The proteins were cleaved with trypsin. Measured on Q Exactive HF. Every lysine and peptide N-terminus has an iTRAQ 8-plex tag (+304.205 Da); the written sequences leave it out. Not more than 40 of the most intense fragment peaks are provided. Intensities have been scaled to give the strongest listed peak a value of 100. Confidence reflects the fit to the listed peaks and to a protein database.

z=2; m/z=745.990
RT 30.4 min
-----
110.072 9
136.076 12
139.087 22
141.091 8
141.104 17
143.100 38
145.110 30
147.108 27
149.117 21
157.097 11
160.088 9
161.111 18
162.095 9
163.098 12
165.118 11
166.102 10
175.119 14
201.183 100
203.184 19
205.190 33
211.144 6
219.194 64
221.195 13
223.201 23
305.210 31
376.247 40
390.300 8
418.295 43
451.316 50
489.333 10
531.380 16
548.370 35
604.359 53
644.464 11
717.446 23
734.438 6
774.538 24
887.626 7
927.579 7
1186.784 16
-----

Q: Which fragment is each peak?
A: 305.21 is tag ion, 376.25 is b1, 451.32 is y1, 489.33 is b2, 604.36 is b3, 717.45 is b4, 774.54 is y4, 887.63 is y5, 927.58 is b6

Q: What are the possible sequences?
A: AIDIPLIK [very high]

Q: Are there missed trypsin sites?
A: Count: 0.